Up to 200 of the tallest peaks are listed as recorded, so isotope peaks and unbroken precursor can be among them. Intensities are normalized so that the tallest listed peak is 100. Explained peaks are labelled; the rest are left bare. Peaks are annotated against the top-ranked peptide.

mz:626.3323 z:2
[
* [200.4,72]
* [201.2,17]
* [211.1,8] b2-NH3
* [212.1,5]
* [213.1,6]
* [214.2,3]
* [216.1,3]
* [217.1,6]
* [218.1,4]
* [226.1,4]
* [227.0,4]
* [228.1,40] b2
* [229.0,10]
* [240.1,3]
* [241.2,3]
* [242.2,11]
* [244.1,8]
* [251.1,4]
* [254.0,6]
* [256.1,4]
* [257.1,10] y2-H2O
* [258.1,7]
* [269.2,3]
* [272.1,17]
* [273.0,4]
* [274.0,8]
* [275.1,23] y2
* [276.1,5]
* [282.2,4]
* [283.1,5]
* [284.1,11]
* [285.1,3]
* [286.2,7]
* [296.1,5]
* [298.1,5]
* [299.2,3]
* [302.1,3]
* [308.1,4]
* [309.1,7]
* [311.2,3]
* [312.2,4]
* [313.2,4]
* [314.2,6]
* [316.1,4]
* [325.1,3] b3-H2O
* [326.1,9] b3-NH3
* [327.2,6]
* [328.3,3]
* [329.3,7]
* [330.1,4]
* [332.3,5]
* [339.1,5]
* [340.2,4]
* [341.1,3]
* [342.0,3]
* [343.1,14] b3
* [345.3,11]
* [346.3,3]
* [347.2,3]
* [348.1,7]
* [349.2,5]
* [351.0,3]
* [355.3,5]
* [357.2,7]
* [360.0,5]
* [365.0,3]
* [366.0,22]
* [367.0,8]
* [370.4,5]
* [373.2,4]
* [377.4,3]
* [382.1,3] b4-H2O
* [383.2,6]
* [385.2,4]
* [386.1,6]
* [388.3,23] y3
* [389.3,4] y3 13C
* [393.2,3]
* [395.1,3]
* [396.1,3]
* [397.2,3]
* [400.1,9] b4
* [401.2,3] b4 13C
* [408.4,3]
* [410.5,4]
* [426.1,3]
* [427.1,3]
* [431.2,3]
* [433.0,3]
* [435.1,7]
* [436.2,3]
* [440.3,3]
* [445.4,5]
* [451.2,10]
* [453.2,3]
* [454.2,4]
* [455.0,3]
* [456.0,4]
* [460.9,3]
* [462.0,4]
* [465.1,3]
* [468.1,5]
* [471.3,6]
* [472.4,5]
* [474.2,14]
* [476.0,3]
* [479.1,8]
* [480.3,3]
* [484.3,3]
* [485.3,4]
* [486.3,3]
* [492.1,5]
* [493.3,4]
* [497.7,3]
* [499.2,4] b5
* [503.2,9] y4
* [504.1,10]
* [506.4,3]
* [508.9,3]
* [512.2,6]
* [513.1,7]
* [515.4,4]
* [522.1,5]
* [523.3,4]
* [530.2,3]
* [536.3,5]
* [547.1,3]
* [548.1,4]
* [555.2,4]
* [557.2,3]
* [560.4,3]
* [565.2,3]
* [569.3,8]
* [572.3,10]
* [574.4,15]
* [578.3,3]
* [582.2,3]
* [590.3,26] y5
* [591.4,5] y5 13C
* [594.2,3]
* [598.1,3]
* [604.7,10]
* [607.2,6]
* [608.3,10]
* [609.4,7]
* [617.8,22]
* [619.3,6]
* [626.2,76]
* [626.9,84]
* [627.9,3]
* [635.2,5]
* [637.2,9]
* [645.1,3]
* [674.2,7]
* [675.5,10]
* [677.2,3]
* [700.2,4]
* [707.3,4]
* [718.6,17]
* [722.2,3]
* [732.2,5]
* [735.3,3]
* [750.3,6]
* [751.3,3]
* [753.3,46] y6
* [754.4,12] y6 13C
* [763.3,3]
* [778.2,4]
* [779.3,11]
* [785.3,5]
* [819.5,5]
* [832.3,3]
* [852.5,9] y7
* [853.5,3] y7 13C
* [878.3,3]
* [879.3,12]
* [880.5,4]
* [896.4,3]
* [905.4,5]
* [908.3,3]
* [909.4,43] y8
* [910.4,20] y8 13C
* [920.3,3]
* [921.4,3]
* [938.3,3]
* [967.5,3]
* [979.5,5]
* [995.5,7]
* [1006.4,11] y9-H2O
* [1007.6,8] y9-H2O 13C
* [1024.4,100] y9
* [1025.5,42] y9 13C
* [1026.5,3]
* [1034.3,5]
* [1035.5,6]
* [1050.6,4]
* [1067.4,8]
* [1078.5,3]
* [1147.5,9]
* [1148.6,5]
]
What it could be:
1. NIDGVYSDLKK (0.99)
PTMs: none | Formula: C55H90N14O19 | Error: -0.5 ppm | Intensity explained: 30% | Bonds covered: 8 of 10 | Source protein: Rap phosphatase (rapP, R9RWQ9) | Precursor neutral mass: 1250.650 Da | Residues whose order the peaks leave open: N1-I2

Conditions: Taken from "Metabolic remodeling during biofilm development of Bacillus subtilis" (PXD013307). Organism: Bacillus subtilis subsp. subtilis NCIB 3610 = ATCC 6051 = DSM 10. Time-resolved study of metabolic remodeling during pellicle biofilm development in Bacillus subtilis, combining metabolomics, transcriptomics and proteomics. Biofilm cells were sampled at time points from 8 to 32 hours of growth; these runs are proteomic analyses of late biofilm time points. Sample conditions: strain: NCIB 3610; material: pellicle biofilm cells; time: 28 h. enzyme=trypsin. Fragmentation technique: HCD. Fragment m/z values are accurate only to about 0.5.